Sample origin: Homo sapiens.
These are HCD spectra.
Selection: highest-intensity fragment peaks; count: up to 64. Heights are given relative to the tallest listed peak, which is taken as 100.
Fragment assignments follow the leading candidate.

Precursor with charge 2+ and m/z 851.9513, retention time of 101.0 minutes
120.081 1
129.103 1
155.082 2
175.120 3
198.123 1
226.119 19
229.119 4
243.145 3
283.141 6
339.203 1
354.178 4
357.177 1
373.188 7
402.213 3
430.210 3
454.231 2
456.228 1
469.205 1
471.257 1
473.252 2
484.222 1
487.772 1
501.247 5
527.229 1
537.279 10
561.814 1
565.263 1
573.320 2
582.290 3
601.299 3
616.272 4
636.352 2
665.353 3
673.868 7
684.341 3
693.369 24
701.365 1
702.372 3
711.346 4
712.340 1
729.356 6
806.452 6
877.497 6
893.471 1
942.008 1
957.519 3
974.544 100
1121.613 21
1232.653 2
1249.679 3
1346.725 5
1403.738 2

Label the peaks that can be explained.
immonium F 120.081, int. GP 155.082, y1 175.120, int. PQ-CO 198.123, int. PQ 226.119, b2 229.119, int. GPQ 283.141, int. PAIG 339.203, int. AGPQ 354.178, b4 357.177, int. PQF 373.188, int. GPQF 430.210, b5 454.231, y10++ 487.772, y5 537.279, b6-NH3 565.263, b6 582.290, y6 636.352, y13-NH3++ 665.353, y13++ 673.868, y7 693.369, a7 701.365, y14++ 702.372, b7-H2O 711.346, b7-NH3 712.340, b7 729.356, y8 806.452, y9 877.497, y10-NH3 957.519, y10 974.544, y11 1121.613, y12-NH3 1232.653, y12 1249.679, y13 1346.725, y14 1403.738

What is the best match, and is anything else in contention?
- LDAGPQFPAIGVGSFAR - 99%

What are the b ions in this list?
b2, b4, b5, b6 and b7.

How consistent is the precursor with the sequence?
m/z calculated: 851.9492. Resulting error: +2.5 ppm.

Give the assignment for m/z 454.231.
m/z 454.231 = b5; the first 5 residues (LDAGP), charge 1+.

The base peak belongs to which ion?
The ion observed at m/z 974.544 is y10. It represents the last 10 residues (PAIGVGSFAR), charge 1+.